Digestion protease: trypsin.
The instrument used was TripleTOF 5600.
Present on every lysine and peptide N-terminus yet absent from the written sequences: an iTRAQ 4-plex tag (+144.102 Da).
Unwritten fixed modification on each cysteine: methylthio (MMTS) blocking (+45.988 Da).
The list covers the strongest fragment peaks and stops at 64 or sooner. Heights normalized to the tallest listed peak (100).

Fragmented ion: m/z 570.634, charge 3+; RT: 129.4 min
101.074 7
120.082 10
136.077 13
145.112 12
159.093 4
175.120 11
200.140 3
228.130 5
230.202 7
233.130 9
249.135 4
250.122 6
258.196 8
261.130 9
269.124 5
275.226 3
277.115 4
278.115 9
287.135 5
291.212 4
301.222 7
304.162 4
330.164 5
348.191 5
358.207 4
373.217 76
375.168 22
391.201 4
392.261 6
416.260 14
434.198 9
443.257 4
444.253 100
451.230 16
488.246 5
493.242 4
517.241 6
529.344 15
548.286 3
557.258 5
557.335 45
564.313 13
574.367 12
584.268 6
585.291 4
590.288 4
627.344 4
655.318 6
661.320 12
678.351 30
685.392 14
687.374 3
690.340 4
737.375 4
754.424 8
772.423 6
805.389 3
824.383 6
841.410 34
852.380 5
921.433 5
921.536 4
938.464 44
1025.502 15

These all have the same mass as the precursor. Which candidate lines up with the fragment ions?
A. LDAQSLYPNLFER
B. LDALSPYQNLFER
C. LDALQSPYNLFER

C, sequence LDALQSPYNLFER.

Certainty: firm
Assigned peaks: 175.120 = y1 | 304.162 = y2 | 451.230 = y3 | 564.313 = y4 | 678.351 = y5 | 841.410 = y6 | 938.464 = y7 | 1025.502 = y8 | 258.196 = b1 | 373.217 = b2 | 444.253 = b3 | 557.335 = b4 | 685.392 = b5 | 772.423 = b6 | 287.135 = y2-NH3 | 434.198 = y3-NH3 | 661.320 = y5-NH3 | 824.383 = y6-NH3 | 921.433 = y7-NH3 | 754.424 = b6-H2O | 230.202 = a1 | 416.260 = a3 | 529.344 = a4 | 277.115 = int. FE | 488.246 = int. PYNL | 120.082 = imm F | 136.077 = imm Y